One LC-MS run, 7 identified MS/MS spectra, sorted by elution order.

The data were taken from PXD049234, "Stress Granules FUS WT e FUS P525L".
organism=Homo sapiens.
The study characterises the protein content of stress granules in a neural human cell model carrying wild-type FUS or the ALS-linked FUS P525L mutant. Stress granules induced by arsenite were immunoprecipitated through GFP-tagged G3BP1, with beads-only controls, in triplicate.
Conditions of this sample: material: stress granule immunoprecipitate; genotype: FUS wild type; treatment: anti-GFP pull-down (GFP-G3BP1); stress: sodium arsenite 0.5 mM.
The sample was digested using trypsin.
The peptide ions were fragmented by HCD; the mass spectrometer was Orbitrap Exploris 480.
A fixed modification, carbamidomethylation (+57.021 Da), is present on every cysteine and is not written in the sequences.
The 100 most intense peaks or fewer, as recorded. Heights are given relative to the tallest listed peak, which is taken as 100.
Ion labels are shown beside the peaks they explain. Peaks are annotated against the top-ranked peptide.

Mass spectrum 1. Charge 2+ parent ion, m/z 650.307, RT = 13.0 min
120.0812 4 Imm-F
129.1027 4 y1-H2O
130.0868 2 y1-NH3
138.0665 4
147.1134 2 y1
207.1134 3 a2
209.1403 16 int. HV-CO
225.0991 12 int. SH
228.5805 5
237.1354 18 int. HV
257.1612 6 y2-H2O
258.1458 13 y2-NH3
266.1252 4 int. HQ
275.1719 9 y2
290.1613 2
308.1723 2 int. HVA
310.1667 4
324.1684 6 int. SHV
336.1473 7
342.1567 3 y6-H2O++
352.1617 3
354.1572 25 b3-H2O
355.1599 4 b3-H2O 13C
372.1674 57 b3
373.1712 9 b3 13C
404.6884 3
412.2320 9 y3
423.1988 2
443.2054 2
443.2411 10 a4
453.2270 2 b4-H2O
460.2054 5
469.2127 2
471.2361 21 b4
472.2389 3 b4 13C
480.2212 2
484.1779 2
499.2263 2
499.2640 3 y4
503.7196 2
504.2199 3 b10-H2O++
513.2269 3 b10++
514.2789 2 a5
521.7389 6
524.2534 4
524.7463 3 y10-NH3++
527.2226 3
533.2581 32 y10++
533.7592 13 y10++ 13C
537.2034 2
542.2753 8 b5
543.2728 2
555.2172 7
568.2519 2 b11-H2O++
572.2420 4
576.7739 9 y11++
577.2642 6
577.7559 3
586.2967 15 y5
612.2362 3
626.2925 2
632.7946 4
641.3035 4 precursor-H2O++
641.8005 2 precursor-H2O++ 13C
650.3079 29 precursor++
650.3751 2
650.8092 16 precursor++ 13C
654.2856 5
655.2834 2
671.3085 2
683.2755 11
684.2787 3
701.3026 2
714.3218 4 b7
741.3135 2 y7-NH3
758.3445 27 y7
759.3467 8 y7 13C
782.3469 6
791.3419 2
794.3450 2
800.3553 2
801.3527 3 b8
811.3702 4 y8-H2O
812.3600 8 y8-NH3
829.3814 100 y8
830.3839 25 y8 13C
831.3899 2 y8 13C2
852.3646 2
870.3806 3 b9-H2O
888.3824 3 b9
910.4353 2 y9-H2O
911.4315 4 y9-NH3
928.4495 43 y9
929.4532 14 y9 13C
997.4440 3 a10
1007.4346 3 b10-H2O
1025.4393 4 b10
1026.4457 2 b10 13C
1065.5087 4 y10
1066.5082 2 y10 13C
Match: FSHVAGDSSHQK
Reliability: 99%
Other possibilities: none in contention
Taxon: Homo sapiens | Observed mass: 1298.599 Da

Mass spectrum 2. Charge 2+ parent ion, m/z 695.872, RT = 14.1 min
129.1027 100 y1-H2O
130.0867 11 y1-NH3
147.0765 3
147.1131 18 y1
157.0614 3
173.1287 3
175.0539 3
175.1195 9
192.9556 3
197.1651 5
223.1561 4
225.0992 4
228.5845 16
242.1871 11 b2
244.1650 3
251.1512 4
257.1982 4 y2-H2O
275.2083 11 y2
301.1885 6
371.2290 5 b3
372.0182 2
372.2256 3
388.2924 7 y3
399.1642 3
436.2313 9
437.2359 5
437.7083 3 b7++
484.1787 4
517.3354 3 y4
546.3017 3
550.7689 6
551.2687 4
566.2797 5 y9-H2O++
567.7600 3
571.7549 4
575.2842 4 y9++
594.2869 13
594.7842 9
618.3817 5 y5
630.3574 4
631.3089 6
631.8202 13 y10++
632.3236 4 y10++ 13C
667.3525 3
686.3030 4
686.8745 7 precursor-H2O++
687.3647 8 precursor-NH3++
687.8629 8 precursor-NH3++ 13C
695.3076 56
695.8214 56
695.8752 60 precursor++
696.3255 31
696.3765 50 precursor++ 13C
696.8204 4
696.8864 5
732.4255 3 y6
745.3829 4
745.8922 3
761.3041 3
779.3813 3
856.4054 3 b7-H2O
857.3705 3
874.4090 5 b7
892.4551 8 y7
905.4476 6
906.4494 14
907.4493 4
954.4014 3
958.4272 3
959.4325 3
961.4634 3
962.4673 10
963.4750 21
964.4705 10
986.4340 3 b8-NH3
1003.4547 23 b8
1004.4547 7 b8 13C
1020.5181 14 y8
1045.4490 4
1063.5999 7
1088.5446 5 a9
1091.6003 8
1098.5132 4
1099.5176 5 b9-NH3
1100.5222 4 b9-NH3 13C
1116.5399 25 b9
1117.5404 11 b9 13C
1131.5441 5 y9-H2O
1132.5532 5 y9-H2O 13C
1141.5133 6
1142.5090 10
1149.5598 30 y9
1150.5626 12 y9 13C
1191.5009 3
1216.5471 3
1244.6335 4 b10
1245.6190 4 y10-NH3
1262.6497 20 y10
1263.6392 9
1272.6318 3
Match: KLEQCNTELKK
Reliability: 99%
Other possibilities: none in contention
Taxon: Homo sapiens | Observed mass: 1389.729 Da

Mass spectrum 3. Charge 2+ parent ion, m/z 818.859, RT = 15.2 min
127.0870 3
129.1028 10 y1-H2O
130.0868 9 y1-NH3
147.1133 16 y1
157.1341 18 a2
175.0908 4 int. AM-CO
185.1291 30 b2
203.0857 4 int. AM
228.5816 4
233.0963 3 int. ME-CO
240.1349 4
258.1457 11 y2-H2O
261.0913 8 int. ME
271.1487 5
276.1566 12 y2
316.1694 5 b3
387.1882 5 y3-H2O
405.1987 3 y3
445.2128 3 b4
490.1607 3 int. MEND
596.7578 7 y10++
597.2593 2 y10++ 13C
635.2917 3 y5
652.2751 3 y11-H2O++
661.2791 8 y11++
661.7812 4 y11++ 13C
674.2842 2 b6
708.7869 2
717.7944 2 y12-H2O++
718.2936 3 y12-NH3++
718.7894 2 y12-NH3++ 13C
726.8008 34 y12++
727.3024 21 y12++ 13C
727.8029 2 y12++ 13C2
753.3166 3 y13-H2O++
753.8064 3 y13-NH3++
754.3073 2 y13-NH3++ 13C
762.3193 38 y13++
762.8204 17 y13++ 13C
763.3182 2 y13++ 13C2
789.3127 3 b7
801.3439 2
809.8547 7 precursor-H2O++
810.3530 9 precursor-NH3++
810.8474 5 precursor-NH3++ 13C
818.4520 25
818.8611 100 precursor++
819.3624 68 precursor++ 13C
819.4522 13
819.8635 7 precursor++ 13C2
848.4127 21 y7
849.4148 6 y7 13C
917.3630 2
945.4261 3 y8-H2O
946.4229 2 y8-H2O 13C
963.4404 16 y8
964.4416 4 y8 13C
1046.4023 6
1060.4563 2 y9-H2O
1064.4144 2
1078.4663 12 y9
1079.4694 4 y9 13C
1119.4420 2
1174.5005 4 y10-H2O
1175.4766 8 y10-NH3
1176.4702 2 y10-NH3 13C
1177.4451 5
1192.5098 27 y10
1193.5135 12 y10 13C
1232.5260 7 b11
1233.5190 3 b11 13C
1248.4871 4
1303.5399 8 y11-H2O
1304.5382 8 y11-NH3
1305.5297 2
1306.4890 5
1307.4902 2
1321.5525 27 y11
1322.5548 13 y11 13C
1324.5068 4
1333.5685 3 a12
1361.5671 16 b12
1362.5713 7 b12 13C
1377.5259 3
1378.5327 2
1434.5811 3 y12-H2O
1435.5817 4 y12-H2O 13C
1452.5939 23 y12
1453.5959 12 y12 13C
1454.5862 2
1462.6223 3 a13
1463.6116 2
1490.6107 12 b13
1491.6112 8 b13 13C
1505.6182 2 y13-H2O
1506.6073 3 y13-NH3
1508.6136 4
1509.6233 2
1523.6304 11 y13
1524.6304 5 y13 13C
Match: IAMENDDGRTEEEK
Reliability: 99%
Other possibilities: none in contention
Taxon: Homo sapiens | Observed mass: 1635.703 Da

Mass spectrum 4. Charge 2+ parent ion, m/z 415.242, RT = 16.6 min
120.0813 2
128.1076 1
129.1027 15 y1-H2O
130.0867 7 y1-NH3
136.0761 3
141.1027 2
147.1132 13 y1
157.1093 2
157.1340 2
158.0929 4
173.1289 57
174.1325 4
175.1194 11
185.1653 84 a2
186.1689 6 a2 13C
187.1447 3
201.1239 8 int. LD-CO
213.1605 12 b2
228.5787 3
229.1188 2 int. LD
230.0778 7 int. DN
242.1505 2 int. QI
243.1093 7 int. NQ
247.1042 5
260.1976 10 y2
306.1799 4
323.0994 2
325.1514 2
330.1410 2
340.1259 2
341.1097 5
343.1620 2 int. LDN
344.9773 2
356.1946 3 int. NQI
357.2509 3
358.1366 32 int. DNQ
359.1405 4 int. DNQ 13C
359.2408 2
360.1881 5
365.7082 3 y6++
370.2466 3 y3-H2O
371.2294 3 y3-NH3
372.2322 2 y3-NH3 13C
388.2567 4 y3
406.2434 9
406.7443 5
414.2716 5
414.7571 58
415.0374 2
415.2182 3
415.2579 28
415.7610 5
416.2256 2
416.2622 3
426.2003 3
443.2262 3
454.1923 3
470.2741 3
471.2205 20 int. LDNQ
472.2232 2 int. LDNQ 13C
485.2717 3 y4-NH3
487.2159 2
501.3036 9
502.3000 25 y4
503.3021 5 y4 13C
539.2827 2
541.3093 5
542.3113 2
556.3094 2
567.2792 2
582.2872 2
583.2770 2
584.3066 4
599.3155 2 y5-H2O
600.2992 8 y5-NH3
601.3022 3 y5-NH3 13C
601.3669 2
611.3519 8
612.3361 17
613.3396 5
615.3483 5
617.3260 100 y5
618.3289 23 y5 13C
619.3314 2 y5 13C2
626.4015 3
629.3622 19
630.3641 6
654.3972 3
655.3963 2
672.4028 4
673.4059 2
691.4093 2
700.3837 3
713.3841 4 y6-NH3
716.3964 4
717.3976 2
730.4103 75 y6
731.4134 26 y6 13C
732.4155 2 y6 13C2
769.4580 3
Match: VLDNQIK
Reliability: 99%
Other possibilities: none in contention
Taxon: Homo sapiens | Observed mass: 828.469 Da

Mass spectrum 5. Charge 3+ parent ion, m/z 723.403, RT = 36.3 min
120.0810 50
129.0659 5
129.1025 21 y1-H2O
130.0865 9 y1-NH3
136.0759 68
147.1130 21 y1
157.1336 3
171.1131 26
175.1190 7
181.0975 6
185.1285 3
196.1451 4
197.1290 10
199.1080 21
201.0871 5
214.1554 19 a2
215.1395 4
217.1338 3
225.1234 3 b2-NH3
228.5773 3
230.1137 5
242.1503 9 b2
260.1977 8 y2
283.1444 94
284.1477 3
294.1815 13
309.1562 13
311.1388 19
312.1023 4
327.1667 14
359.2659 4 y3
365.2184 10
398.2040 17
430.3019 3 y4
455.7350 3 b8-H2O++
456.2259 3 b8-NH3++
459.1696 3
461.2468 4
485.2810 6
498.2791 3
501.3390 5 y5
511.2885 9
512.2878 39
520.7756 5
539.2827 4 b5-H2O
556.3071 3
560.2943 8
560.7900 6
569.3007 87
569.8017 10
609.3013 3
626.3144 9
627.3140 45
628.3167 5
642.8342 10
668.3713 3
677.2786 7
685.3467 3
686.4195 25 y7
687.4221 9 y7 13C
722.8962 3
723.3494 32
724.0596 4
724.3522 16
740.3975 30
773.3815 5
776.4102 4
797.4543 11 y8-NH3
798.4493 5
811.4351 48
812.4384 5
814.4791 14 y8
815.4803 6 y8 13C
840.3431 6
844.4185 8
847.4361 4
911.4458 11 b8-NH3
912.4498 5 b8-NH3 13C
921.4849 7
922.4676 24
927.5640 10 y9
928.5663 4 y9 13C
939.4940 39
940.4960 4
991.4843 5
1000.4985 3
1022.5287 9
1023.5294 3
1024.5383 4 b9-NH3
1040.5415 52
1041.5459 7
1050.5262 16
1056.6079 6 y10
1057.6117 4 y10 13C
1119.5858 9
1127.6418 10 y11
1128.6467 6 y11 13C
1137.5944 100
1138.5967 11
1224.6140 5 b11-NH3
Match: QISDLKNEIAELQGQAAVLK
Reliability: 99%
Other possibilities: none in contention
Taxon: Homo sapiens | Observed mass: 2167.187 Da

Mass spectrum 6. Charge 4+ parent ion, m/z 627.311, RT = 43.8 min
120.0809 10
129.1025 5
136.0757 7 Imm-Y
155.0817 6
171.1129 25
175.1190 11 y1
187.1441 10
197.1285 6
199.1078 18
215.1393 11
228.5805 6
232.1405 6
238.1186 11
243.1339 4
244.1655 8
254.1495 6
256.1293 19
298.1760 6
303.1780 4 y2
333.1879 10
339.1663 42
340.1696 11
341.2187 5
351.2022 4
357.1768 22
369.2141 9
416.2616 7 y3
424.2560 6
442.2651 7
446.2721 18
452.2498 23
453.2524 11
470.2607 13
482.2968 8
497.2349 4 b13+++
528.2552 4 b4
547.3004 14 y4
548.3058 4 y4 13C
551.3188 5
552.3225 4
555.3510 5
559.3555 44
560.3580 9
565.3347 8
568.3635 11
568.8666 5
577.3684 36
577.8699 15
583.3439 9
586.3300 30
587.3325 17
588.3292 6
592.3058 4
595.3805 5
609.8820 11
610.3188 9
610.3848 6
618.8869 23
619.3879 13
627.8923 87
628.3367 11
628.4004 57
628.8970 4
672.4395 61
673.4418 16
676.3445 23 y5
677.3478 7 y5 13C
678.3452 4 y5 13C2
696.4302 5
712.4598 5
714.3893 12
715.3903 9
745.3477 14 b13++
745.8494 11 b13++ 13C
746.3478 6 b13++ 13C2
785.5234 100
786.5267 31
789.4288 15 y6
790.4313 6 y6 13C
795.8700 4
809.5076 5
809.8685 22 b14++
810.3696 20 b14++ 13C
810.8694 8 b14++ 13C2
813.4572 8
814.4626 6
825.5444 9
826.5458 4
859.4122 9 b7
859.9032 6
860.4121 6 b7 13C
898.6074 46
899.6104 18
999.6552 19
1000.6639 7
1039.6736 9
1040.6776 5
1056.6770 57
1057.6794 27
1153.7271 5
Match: IYNHPPHPTMSVDEVLEMLQR
Reliability: 90%
Other possibilities: none in contention
Taxon: Homo sapiens | Observed mass: 2505.215 Da

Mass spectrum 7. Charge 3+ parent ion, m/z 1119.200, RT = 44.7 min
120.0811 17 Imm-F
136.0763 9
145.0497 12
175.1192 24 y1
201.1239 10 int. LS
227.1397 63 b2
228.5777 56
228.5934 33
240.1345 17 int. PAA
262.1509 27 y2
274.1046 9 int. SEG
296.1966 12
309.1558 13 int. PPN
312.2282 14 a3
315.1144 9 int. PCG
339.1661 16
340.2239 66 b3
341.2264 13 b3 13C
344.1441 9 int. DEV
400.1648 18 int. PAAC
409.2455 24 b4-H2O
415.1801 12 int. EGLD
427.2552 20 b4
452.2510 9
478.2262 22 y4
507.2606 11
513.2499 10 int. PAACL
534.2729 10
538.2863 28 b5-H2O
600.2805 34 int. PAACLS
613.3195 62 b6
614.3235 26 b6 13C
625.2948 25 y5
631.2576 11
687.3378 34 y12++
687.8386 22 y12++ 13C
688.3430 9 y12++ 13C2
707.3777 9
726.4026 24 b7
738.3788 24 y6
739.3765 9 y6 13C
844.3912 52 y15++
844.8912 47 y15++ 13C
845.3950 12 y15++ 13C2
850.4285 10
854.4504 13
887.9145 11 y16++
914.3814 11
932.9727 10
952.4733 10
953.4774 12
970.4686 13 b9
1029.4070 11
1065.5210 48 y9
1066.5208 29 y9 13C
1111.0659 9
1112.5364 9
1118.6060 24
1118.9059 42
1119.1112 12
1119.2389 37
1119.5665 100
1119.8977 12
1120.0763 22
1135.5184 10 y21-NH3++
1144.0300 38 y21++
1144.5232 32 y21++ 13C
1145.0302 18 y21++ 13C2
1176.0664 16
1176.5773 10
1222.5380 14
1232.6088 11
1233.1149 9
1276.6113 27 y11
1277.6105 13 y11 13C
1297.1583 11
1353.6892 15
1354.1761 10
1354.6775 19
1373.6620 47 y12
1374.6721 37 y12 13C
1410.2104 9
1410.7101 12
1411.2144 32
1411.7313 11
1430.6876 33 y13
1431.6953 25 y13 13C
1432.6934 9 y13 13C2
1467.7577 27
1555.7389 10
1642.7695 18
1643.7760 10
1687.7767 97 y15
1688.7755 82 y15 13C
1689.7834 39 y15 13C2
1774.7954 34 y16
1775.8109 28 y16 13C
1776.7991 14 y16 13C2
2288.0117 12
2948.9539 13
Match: [+42.0106]-ALLSEGLDEVPAACLSPCGPPNPTELFSESR
Reliability: 99%
Other possibilities: none in contention
Taxon: Homo sapiens | Observed mass: 3354.578 Da